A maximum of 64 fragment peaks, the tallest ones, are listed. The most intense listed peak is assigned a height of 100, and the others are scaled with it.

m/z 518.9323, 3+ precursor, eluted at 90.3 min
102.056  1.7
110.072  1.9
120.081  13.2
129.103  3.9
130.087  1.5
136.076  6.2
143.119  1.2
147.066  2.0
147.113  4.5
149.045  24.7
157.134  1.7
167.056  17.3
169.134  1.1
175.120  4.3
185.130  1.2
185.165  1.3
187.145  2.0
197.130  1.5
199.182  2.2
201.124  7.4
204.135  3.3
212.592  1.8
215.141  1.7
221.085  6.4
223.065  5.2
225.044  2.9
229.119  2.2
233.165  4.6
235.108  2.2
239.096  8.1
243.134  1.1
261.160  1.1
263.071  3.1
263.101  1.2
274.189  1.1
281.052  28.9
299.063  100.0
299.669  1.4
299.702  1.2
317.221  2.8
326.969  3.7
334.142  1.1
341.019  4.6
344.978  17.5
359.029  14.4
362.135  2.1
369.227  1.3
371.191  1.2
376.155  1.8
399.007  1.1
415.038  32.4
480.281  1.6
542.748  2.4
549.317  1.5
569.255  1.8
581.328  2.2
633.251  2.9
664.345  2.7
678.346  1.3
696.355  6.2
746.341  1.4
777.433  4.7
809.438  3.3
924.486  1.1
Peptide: DM[Oxidation]LEAGILDTYLGK (strong)
Formula: C68H111N15O24S | Monoisotopic mass: 1553.7647 Da | Share of listed intensity explained: 13% | Cleavages seen: 10 of 13 | Protein: T-complex protein 1 subunit theta (CCT8, P50990) | Residues the ladder does not order: D1-M2, E4-G6
Fragment annotation: y(1) 147.11 | y(2) 204.14 | y(3) 317.22 | y(4) 480.28 | y(5) 581.33 | y(6) 696.36 | y(7) 809.44 | b(2) 263.07 | b(3) 376.16 | b(6) 633.25 | b(7) 746.34 | y(1)-H2O 129.10 | y(1)-NH3 130.09 | y(6)-H2O 678.35 | b(6)-CH4SO 569.26 | E immonium 102.06 | Y immonium 136.08

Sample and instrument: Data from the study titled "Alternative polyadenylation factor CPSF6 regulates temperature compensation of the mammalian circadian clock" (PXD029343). The biological source of the sample is Homo sapiens. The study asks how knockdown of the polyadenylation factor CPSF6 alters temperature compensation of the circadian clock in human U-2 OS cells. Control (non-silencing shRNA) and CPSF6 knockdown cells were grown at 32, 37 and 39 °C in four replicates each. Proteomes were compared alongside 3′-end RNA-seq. Recorded for this sample: strain: U-2 OS; material: cells. Proteins were digested with trypsin. Instrument: Q Exactive HF (fragmentation by HCD).